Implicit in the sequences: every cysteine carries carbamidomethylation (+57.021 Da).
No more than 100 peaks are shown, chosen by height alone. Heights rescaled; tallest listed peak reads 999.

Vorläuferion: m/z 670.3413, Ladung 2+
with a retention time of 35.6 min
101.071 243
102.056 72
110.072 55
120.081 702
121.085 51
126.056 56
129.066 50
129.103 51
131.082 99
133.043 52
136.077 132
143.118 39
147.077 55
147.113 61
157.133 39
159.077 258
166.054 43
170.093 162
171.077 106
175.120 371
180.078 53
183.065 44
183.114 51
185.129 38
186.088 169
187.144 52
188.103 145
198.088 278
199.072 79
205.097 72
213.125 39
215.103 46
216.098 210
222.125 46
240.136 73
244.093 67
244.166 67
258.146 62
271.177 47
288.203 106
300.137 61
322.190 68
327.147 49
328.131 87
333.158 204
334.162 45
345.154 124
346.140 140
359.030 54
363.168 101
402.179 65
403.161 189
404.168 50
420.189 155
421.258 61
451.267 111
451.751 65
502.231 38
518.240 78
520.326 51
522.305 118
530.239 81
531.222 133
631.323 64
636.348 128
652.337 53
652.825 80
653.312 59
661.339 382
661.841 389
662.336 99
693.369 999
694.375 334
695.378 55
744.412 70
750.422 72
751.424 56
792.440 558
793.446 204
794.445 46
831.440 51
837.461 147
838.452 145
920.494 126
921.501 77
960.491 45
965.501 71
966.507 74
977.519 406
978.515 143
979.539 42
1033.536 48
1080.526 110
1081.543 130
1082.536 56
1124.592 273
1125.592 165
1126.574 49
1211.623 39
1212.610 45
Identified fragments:
a1 101.071
immonium F 120.081
immonium F iso1 121.085
immonium Y 136.077
y1 175.120
int(GQ) 186.088
a2 188.103
b2-H2O 198.088
b2-NH3 199.072
int(FG) 205.097
b2 216.098
y2-NH3 271.177
y2 288.203
int(FGQ) 333.158
int(FGQ) iso1 334.162
b3-H2O 345.154
b3-NH3 346.140
b3 363.168
b4-H2O 402.179
b4-NH3 403.161
b4-NH3 iso1 404.168
b4 420.189
y3 451.267
y4 522.305
b5-H2O 530.239
b5-NH3 531.222
y5 636.348
precursor-H2O²⁺ 661.339
precursor-H2O²⁺ iso1 661.841
y6 693.369
y6 iso1 694.375
y6 iso2 695.378
y7 792.440
y7 iso1 793.446
y7 iso2 794.445
y8 920.494
y8 iso1 921.501
y9-NH3 960.491
y9 977.519
y9 iso1 978.515
y10 1124.592
y10 iso1 1125.592
y11 1211.623
Match: QSFGQVGNAYIR
P(correct): 0.99
Modified residues: none; Chemical formula: C59H90N18O18; Calculated mass: 1338.6680 Da; Error: -0.0 ppm; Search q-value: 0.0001; Protein: Tellurium resistance protein TerE (terE, Q888S1); Observed mass: 1338.668 Da; Order not shown by the fragments: none

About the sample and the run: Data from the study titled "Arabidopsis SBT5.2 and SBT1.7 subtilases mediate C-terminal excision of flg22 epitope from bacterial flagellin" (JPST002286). The sample: organism: Arabidopsis thaliana; strain: Columbia; material: submerged culture medium; genotype: wild type; medium: B5 liquid medium with 1% sucrose; extract: Lys-C/trypsin digest. Protein digestion was performed with trypsin. Setup: Q Exactive, HCD.